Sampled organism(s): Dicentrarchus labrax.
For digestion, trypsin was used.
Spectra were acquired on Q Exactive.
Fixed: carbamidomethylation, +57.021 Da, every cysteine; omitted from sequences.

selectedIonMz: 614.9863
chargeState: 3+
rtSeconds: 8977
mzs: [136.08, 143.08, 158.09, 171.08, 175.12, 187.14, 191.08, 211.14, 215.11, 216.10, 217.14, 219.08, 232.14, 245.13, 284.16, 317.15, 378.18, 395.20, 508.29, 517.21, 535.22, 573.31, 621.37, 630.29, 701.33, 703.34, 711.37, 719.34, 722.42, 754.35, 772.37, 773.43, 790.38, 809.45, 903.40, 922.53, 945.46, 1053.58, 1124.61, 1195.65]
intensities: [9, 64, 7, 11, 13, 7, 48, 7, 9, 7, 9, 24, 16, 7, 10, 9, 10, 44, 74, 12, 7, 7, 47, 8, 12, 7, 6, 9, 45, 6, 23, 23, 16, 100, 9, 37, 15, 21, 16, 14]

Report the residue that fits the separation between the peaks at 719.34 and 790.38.
Subtraction gives 71.04, which matches the residue mass of alanine (A) (71.04).

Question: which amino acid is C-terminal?
Residue: arginine (R).

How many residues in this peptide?
It has 18 residues.

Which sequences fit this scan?
SMTSGAIAAMLSTILYGR
Estimated probability: 0.99

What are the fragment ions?
y1 at 175.12, y2 at 232.14, y3 at 395.20, y4 at 508.29, y5 at 621.37, y6 at 722.42, y7 at 809.45, y8 at 922.53, y9 at 1053.58, y10 at 1124.61, y11 at 1195.65, b2 at 219.08, b6 at 535.22, b8 at 719.34, b9 at 790.38, y1-NH3 at 158.09, y2-NH3 at 215.11, y3-NH3 at 378.18, b6-H2O at 517.21, b7-H2O at 630.29, b8-H2O at 701.33, b9-H2O at 772.37, b10-H2O at 903.40, a2 at 191.08, int. AA at 143.08, int. SGA at 216.10, int. ML-CO at 217.14, int. ML at 245.13, int. TSGA at 317.15, immonium Y at 136.08

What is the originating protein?
Proteasome subunit beta (psmb1, A0A8C4E9X1), residues 107 to 124; the same sequence is also encoded elsewhere (other genes: 1).

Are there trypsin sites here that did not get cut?
None present.